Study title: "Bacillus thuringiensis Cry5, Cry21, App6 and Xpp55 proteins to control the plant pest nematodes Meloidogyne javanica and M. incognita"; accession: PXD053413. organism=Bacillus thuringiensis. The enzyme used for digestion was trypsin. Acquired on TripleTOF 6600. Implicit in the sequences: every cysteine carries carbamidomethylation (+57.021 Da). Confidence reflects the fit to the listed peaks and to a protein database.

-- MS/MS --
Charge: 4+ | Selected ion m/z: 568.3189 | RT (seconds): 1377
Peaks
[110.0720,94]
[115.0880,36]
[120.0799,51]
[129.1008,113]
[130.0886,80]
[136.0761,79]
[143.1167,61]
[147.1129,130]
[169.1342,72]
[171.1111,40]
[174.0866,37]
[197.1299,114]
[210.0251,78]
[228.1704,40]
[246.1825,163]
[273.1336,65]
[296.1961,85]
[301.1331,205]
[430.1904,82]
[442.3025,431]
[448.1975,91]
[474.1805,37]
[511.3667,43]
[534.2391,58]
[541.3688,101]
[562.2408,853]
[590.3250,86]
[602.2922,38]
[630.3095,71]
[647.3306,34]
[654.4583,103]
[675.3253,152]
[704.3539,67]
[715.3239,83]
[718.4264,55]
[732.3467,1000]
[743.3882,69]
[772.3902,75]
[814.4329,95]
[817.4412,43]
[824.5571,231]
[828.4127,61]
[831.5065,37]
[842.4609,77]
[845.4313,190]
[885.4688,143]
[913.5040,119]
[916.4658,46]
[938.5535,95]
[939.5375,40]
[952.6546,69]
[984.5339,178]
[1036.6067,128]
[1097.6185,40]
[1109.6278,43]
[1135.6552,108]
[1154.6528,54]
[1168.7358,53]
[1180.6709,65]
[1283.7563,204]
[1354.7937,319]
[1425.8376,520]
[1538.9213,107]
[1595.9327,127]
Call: HYFNIGIAADTDKGLLVPVVK
Chance of being right: 99%
Monoisotopic mass: 2269.2471 Da; Error: -0.2 ppm; Share of listed intensity explained: 77%; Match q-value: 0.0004
Assigned peaks: 732.3467 -> b6, 562.2408 -> b4, 1425.8376 -> y14, 442.3025 -> y4, 1354.7937 -> y13, 824.5571 -> y8, 301.1331 -> b2, 1283.7563 -> y12, 845.4313 -> b7, 246.1825 -> y2, 675.3253 -> b5, 147.1129 -> y1, 1595.9327 -> y16, 197.1299 -> internal VP, 129.1008 -> y1-H2O, 1538.9213 -> y15, 654.4583 -> y6, 541.3688 -> y5, 110.0720 -> Imm-H, 448.1975 -> b3, 296.1961 -> internal VPV, 715.3239 -> b6-NH3, 430.1904 -> b3-H2O, 130.0886 -> y1-NH3, 136.0761 -> Imm-Y, 169.1342 -> internal VP-CO, 952.6546 -> y9, 704.3539 -> a6, 273.1336 -> a2, 143.1167 -> internal IG-CO, 828.4127 -> b7-NH3, 1168.7358 -> y11, 120.0799 -> Imm-F, 916.4658 -> b8, 817.4412 -> a7, 171.1111 -> internal IG, 228.1704 -> y2-H2O, 602.2922 -> b11 2+, 647.3306 -> a5